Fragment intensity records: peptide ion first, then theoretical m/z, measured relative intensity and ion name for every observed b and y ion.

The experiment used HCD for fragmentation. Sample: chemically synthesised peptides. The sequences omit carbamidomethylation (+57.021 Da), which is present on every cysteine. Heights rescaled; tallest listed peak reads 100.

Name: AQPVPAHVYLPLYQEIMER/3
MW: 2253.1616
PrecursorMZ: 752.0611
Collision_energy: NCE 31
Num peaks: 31
175.119 10 y1
200.103 75 b2
297.156 3 b3
304.162 3 y2
396.224 2 b4
435.202 10 y3
548.286 15 y4
587.324 3 b11^2
589.797 16 y9^2
646.339 2 y10^2
677.329 24 y5
701.373 2 b7
800.441 2 b8
805.387 26 y6
845.935 14 y13^2
881.453 3 y14^2
929.980 53 y15^2
963.505 4 b9
968.451 34 y7
979.514 15 y16^2
1028.040 29 y17^2
1076.589 7 b10
1081.535 11 y8
1178.587 100 y9
1286.726 2 b12
1291.672 24 y10
1454.735 56 y11
1553.803 21 y12
1690.862 5 y13
1761.899 2 y14
1858.952 4 y15

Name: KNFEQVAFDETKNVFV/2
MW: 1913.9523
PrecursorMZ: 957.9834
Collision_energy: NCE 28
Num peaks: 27
243.145 9 b2
265.155 22 y2
364.223 1 y3
390.214 9 b3
478.266 3 y4
519.256 15 b4
606.361 12 y5
647.315 15 b5
655.307 2 b11^2
707.409 10 y6
719.354 11 b12^2
746.383 46 b6
776.376 55 b13^2
817.420 49 b7
825.910 100 b14^2
836.451 9 y7
899.444 46 b15^2
951.478 9 y8
964.489 22 b8
1079.516 15 b9
1098.547 9 y9
1169.584 15 y10
1208.558 10 b10
1268.652 4 y11
1309.606 15 b11
1396.711 2 y12
1437.701 4 b12

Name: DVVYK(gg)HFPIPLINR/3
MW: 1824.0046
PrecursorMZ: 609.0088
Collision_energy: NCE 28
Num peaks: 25
175.119 1 y1
215.103 26 b2
289.162 1 y2
306.695 22 y5^2
314.171 9 b3
402.246 4 y3
411.763 2 y7^2
477.234 1 b4
485.298 1 y8^2
502.253 3 b7^2
515.330 4 y4
550.780 3 b8^2
553.827 3 y9^2
607.322 9 b9^2
612.383 100 y5
674.896 8 y10^2
725.467 3 y6
756.428 26 y11^2
805.962 41 y12^2
822.520 21 y7
856.431 3 b6
969.588 4 y8
1003.500 6 b7
1106.647 3 y9
1213.636 6 b9

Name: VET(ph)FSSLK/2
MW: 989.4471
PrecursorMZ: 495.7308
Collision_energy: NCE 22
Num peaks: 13
147.113 14 y1
229.118 97 b2
260.197 4 y2
347.229 10 y3
410.132 18 b3
434.261 27 y4
446.197 20 y7^2
557.201 2 b4
581.329 29 y5
644.233 2 b5
762.343 100 y6
844.349 1 b7
891.386 66 y7

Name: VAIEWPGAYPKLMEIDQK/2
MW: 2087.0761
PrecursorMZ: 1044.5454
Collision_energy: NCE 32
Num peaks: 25
147.113 12 y1
171.113 24 b2
275.171 32 y2
284.197 45 b3
390.198 19 y3
413.239 83 b4
503.282 13 y4
599.319 38 b5
632.325 11 y5
632.834 2 y10^2
696.372 8 b6
745.390 69 y13^2
763.365 9 y6
824.430 3 b8
838.429 29 y14^2
876.450 12 y7
959.493 3 y16^2
987.493 19 b9
1004.544 3 y8
1101.597 64 y9
1264.661 19 y10
1335.698 4 y11
1392.719 12 y12
1489.772 100 y13
1675.851 6 y14

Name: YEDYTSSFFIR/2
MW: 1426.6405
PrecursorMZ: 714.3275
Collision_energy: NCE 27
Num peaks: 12
175.119 3 y1
288.203 5 y2
293.113 46 b2
408.140 41 b3
435.271 8 y3
582.340 9 y4
669.372 19 y5
756.404 45 y6
857.452 58 y7
1020.515 29 y8
1135.542 100 y9
1264.584 13 y10

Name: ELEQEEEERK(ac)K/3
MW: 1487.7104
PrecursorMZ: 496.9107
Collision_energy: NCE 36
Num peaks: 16
147.113 49 y1
237.163 9 y3^2
243.134 18 b2
301.685 29 y4^2
317.218 44 y2
366.206 48 y5^2
430.727 62 y6^2
473.319 66 y3
495.249 81 y7^2
559.278 36 y8^2
602.362 90 y4
623.799 52 y9^2
680.341 4 y10^2
731.405 100 y5
860.447 83 y6
989.490 78 y7

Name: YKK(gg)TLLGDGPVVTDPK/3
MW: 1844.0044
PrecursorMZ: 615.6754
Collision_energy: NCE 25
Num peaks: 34
147.113 5 y1
244.166 100 y2
292.166 5 b2
359.193 5 y3
374.721 6 b5^2
378.219 21 y7^2
406.729 9 y8^2
431.263 20 b6^2
459.774 5 b7^2
460.240 15 y4
464.243 3 y9^2
492.753 3 y10^2
517.287 18 b8^2
545.798 15 b9^2
549.295 8 y11^2
559.309 25 y5
594.325 5 b10^2
635.351 11 b4
643.859 21 b11^2
658.377 12 y6
693.393 14 b12^2
748.435 22 b5
755.430 31 y7
777.430 4 y14^2
801.430 40 b14^2
812.451 22 y8
841.478 3 y15^2
861.519 21 b6
918.541 7 b7
927.478 15 y9
984.500 48 y10
1033.568 12 b8
1090.589 21 b9
1097.584 7 y11

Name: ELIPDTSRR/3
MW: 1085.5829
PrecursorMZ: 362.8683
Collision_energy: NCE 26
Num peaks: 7
175.119 3 y1
243.134 2 b2
260.154 17 y4^2
317.667 6 y5^2
366.193 100 y6^2
422.735 13 y7^2
634.327 1 y5

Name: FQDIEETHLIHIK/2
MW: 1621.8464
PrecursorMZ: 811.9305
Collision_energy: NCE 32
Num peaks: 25
147.113 22 y1
260.197 26 y2
276.134 66 b2
391.161 100 b3
397.256 57 y3
504.245 5 b4
510.340 25 y4
560.311 4 y9^2
616.854 13 y10^2
623.424 19 y5
633.288 4 b5
674.367 19 y11^2
682.336 27 b11^2
738.396 13 y12^2
738.878 9 b12^2
760.483 20 y6
861.531 22 y7
990.573 24 y8
1000.437 10 b8
1113.521 18 b9
1119.616 46 y9
1226.605 21 b10
1232.700 21 y10
1347.727 48 y11
1363.664 9 b11

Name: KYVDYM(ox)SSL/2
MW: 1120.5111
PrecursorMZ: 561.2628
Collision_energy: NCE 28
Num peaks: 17
132.102 61 y1
219.134 62 y2
292.166 9 b2
306.166 14 y3
335.166 3 b5^2
391.234 40 b3
408.683 56 b6^2
452.199 7 b7^2
453.201 11 y4
506.261 39 b4
616.265 4 y5
669.324 100 b5
731.292 2 y6
816.360 67 b6
830.360 2 y7
903.392 47 b7
990.424 50 b8

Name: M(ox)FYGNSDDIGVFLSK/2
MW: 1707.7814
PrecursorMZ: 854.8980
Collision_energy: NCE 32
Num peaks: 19
147.113 18 y1
234.145 70 y2
295.111 100 b2
347.229 34 y3
458.174 71 b3
494.297 91 y4
515.196 3 b4
593.366 14 y5
629.239 5 b5
650.387 65 y6
763.471 31 y7
878.498 17 y8
946.325 4 b8
993.525 15 y9
1080.557 26 y10
1116.430 2 b10
1194.600 14 y11
1251.622 59 y12
1414.685 33 y13